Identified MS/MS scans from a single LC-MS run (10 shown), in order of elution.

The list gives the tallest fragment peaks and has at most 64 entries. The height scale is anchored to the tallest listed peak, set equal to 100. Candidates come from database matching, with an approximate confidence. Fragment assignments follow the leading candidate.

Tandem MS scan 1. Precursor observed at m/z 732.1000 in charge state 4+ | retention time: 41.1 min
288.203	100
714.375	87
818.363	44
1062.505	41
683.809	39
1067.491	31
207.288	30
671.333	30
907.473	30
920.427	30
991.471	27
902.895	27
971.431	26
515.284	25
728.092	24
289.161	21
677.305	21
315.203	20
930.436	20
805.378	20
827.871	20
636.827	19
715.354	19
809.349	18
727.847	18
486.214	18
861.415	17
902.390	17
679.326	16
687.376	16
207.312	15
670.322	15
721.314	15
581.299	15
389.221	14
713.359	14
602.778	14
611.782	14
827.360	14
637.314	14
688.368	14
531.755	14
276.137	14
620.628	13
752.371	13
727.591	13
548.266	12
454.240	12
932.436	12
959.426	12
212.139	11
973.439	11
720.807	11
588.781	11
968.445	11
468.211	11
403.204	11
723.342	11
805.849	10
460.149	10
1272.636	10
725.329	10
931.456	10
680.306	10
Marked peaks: 548.266 -> y5, 677.305 -> y6, 403.204 -> y7^2, 920.427 -> y8, 991.471 -> y9, 1062.505 -> y10, 531.755 -> y10^2, 1272.636 -> y12, 636.827 -> y12^2, 861.415 -> y17^2, 930.436 -> b7, 1067.491 -> b8, 602.778 -> b9^2, 827.360 -> b14^2, 932.436 -> b16^2, 818.363 -> b14-H2O^2, 959.426 -> b17-NH3^2, 727.591 -> p-H2O^4, 727.847 -> p-NH3^4, 728.092 -> p-NH3^4 M+1
Assignment: IREEELC[Carbamidomethyl]HHSSSSTPLAADKESQGEK - 90%

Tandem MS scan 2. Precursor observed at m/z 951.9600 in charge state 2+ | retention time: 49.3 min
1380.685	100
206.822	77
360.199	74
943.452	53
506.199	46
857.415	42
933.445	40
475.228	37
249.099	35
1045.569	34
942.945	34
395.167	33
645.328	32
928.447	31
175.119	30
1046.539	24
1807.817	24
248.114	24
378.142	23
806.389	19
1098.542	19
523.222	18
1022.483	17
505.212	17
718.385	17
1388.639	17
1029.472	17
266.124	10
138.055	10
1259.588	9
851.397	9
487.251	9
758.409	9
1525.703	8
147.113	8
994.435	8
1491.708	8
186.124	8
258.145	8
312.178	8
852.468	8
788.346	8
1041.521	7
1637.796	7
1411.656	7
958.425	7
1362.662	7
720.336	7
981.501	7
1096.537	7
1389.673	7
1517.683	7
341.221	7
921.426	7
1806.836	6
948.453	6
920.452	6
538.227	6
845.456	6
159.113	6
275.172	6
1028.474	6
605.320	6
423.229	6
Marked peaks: 175.119 -> y1, 360.199 -> y3, 475.228 -> y4, 645.328 -> y6, 857.415 -> y8, 928.447 -> y9, 1041.521 -> y10, 1098.542 -> y11, 1380.685 -> y14, 1637.796 -> y16, 266.124 -> b2, 395.167 -> b3, 523.222 -> b4, 1362.662 -> y14-H2O, 1491.708 -> y15-NH3, 248.114 -> b2-H2O, 249.099 -> b2-NH3, 378.142 -> b3-NH3, 505.212 -> b4-H2O, 506.199 -> b4-NH3, 788.346 -> b7-NH3, 958.425 -> b9-NH3, 1028.474 -> b10-H2O, 1029.472 -> b10-NH3, 1411.656 -> b14-NH3, 1525.703 -> b15-H2O, 942.945 -> p-H2O^2, 943.452 -> p-NH3^2
Assignment: QHEQPGQGIAPDAVN[Deamidated]GQR - 99%

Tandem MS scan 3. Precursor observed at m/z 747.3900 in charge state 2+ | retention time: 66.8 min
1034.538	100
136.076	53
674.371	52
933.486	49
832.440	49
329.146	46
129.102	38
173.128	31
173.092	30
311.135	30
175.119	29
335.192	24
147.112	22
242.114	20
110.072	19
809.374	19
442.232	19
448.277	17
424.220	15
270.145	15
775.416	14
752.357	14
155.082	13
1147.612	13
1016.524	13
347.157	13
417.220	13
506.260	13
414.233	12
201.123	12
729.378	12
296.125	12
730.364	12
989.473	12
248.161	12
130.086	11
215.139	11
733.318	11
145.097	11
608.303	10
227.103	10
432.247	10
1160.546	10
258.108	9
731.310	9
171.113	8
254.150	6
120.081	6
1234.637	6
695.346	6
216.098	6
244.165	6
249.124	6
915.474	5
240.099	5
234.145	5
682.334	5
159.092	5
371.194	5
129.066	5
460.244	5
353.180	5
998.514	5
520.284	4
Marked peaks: 147.112 -> y1, 248.161 -> y2, 335.192 -> y3, 448.277 -> y4, 674.371 -> y6, 775.416 -> y7, 832.440 -> y8, 933.486 -> y9, 1034.538 -> y10, 1147.612 -> y11, 1234.637 -> y12, 173.092 -> b2, 347.157 -> b4, 460.244 -> b5, 129.102 -> y1-H2O, 130.086 -> y1-NH3, 915.474 -> y9-H2O, 1016.524 -> y10-H2O, 155.082 -> b2-H2O, 242.114 -> b3-H2O, 329.146 -> b4-H2O, 442.232 -> b5-H2O, 145.097 -> a2, 432.247 -> a5, 173.128 -> int SI-CO, 201.123 -> int SI, 215.139 -> int IT, 227.103 -> int PE
Assignment: ATSSITTGTPEISTK - 99%

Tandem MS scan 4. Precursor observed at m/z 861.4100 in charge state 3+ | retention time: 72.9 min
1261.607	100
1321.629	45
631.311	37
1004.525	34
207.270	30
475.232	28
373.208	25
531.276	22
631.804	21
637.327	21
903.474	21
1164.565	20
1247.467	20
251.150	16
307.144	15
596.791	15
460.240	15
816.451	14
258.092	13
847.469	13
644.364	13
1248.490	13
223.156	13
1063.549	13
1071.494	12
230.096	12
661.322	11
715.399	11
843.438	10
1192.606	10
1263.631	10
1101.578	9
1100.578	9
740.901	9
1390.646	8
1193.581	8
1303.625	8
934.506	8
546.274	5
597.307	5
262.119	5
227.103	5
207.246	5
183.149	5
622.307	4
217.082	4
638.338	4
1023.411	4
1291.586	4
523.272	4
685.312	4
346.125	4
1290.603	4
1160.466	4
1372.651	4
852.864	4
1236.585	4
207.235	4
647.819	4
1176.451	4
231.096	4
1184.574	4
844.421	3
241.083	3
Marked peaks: 373.208 -> y3, 460.240 -> y4, 531.276 -> y5, 644.364 -> y6, 715.399 -> y7, 816.451 -> y8, 903.474 -> y9, 1004.525 -> y10, 1164.565 -> y11, 1261.607 -> y12, 631.311 -> y12^2, 1390.646 -> y13, 251.150 -> b2, 637.327 -> b5, 847.469 -> b7, 934.506 -> b8, 1063.549 -> b9, 1192.606 -> b10, 596.791 -> b10^2, 1321.629 -> b11, 661.322 -> b11^2, 622.307 -> y12-H2O^2, 1372.651 -> y13-H2O, 523.272 -> b9-H2O^2, 1303.625 -> b11-H2O, 223.156 -> a2, 217.082 -> int SE, 227.103 -> int EP, 230.096 -> int PC[Carbamidomethyl]-CO, 258.092 -> int PC[Carbamidomethyl], 346.125 -> int SEE
Assignment: HIKEEPLSEEEPC[Carbamidomethyl]TSTAIASPEK - 99%

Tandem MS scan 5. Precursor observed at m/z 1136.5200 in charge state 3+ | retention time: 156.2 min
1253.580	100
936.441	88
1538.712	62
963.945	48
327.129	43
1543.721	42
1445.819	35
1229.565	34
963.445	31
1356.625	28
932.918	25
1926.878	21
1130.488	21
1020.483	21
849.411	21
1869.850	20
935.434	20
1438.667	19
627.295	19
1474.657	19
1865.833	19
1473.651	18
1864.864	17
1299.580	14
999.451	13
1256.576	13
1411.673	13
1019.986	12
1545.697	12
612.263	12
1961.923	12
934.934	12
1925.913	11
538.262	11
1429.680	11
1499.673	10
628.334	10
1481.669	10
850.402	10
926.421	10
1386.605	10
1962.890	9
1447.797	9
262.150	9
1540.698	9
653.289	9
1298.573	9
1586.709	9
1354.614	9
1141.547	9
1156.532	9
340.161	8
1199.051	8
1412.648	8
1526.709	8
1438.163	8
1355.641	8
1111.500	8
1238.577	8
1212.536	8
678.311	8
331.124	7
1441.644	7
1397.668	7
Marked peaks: 538.262 -> y4, 653.289 -> y5, 936.441 -> y8, 1156.532 -> y10, 1253.580 -> y11, 627.295 -> y11^2, 1354.614 -> y12, 1441.644 -> y13, 1538.712 -> y14, 1864.864 -> y18, 932.918 -> y18^2, 1386.605 -> y26^2, 999.451 -> b9, 1130.488 -> b10, 1229.565 -> b11, 1429.680 -> b13, 1543.721 -> b14, 849.411 -> b16^2, 1869.850 -> b18, 935.434 -> b18^2, 1212.536 -> b11-NH3, 1298.573 -> b12-H2O, 1299.580 -> b12-NH3, 1411.673 -> b13-H2O, 1412.648 -> b13-NH3, 1526.709 -> b14-NH3, 926.421 -> b18-H2O^2, 327.129 -> int PGGD
Assignment: TVNPSHDTFMVSLNPGGDPSTPGYPSVDESFR - 90%

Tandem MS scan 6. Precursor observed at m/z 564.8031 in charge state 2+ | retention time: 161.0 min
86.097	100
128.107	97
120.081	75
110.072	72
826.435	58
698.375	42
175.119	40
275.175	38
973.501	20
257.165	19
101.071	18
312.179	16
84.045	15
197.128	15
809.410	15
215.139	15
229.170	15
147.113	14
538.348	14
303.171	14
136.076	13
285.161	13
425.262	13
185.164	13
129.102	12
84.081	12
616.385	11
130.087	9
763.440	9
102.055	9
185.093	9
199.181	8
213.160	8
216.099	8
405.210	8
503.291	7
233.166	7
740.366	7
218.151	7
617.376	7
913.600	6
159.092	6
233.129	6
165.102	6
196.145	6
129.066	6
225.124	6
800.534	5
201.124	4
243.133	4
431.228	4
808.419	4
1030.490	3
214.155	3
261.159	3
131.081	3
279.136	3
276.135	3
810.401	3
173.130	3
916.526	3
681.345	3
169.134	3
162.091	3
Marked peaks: 175.119 -> y1, 312.179 -> y2, 425.262 -> y3, 538.348 -> y4, 698.375 -> y5, 826.435 -> y6, 973.501 -> y7, 303.171 -> b2, 431.228 -> b3, 681.345 -> y5-NH3, 809.410 -> y6-NH3, 405.210 -> y6-NH3^2, 285.161 -> b2-H2O, 128.107 -> a1, 275.175 -> a2, 276.135 -> int FQ, 84.045 -> Imm-Q-NH3, 86.097 -> Imm-L/I, 101.071 -> Imm-Q, 110.072 -> Imm-H, 120.081 -> Imm-F
Assignment: [Acetyl]-LFQC[Carbamidomethyl]LLHR - 99%

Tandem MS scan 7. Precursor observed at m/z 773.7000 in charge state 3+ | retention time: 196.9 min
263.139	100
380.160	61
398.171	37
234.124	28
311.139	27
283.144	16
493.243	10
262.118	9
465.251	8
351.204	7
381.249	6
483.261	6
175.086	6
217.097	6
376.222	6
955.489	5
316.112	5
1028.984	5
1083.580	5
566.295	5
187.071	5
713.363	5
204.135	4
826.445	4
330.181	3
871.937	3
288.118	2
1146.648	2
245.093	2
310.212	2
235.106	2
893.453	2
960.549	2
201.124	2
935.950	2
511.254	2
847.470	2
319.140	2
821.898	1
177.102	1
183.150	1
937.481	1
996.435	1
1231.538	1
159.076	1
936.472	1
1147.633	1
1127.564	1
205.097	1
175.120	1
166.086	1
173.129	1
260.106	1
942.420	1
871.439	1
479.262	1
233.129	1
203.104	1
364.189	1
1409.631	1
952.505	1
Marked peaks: 204.135 -> y2, 351.204 -> y3, 479.262 -> y4, 566.295 -> y5, 713.363 -> y6, 826.445 -> y7, 955.489 -> y8, 1083.580 -> y9, 821.898 -> y14^2, 871.439 -> y15^2, 935.950 -> y16^2, 1028.984 -> y18^2, 262.118 -> b2, 319.140 -> b3, 937.481 -> y8-H2O, 245.093 -> b2-NH3, 234.124 -> a2, 316.112 -> int GEE, 871.937 -> y15^2 M+1
Assignment: NFGEEVDDESLKELFSQFGK picked at isotope +1 - 90%

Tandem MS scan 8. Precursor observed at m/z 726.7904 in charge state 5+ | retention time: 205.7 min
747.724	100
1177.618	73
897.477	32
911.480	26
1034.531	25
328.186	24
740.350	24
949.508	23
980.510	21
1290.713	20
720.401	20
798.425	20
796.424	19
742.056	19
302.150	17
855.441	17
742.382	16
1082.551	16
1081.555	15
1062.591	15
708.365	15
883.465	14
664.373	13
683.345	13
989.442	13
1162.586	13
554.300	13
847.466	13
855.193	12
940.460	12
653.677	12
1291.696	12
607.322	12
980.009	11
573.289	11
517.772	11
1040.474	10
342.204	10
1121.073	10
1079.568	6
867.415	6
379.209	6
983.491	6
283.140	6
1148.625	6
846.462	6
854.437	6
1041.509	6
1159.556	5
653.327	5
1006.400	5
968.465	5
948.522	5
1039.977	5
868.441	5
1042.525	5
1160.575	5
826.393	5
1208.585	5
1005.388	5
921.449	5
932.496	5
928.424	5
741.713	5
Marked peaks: 554.300 -> y4, 683.345 -> y5, 796.424 -> y6, 897.477 -> y7, 1034.531 -> y8, 517.772 -> y8^2, 1162.586 -> y9, 847.466 -> y14^2, 911.480 -> y16^2, 980.009 -> y17^2, 653.677 -> y17^3, 1121.073 -> y20^2, 747.724 -> y20^3, 983.491 -> y26^3, 1177.618 -> y31^3, 328.186 -> b3, 573.289 -> y9-NH3^2, 283.140 -> int PGQ, 342.204 -> int LDI, 379.209 -> int LQH, 980.510 -> y17^2 M+1
Assignment: VLDILQHIQTLDPGQHGAVGYLVQHTLEHIER - 90%

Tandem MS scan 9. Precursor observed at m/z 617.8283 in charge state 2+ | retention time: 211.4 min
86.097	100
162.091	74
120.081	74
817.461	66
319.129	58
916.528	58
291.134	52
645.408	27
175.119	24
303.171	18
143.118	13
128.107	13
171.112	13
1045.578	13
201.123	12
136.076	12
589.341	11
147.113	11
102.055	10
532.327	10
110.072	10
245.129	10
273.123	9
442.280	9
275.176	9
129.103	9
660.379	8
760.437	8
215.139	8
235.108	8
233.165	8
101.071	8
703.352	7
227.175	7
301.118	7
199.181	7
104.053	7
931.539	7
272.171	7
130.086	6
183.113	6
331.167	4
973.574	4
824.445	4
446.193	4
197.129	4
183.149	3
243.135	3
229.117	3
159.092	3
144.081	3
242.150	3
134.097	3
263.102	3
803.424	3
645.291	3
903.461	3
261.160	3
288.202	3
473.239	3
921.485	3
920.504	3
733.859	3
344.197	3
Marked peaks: 175.119 -> y1, 288.202 -> y2, 532.327 -> y4, 645.408 -> y5, 760.437 -> y6, 817.461 -> y7, 916.528 -> y8, 1045.578 -> y9, 319.129 -> b2, 301.118 -> b2-H2O, 162.091 -> a1, 291.134 -> a2, 199.181 -> int LI-CO, 201.123 -> int EV-CO, 227.175 -> int LI, 229.117 -> int EV, 473.239 -> int DIML, 86.097 -> Imm-L/I, 102.055 -> Imm-E, 104.053 -> Imm-M, 120.081 -> Imm-F
Assignment: [Acetyl]-FEVGDIMLIR - 99%

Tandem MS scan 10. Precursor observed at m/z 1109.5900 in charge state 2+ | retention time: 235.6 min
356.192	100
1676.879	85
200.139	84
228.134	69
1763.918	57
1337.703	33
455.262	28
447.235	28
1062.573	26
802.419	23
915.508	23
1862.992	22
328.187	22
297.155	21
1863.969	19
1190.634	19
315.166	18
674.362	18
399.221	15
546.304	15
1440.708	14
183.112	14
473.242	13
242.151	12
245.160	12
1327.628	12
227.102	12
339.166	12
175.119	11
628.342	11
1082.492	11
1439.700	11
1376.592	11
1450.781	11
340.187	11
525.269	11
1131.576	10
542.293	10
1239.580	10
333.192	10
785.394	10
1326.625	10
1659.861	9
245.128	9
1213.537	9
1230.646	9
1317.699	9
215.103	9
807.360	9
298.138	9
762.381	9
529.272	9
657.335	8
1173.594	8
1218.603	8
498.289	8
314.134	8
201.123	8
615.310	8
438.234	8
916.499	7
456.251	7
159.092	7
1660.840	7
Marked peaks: 333.192 -> y2, 447.235 -> y3, 546.304 -> y4, 674.362 -> y5, 802.419 -> y6, 915.508 -> y7, 1062.573 -> y8, 1190.634 -> y9, 1337.703 -> y10, 1450.781 -> y11, 1676.879 -> y13, 1763.918 -> y14, 1862.992 -> y15, 228.134 -> b2, 356.192 -> b3, 455.262 -> b4, 542.293 -> b5, 529.272 -> y4-NH3, 657.335 -> y5-NH3, 785.394 -> y6-NH3, 1173.594 -> y9-NH3, 1659.861 -> y13-NH3, 339.166 -> b3-NH3, 438.234 -> b4-NH3, 525.269 -> b5-NH3, 200.139 -> a2, 227.102 -> int PE, 242.151 -> int IQ, 297.155 -> int QVS-H2O, 314.134 -> int SPE, 315.166 -> int QVS, 340.187 -> int PEI, 615.310 -> int PEIFQ, 762.381 -> int PEIFQF, 159.092 -> Imm-W
Assignment: NIQVSPEIFQFLQQVNWK - 99%

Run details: Source species: Homo sapiens. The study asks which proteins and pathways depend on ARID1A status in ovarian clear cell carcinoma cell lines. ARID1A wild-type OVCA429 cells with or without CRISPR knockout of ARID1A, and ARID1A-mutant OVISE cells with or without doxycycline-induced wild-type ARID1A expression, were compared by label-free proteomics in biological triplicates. Recorded for this sample: strain: OVISE; material: cultured cells; genotype: ARID1A mutant with tet-inducible wild-type ARID1A; treatment: doxycycline (ARID1A induction); dose: 1 µg/ml; time: 96 h; medium: RPMI 1640 with 10% fetal calf serum. The protease used was trypsin. The fragmentation method was HCD.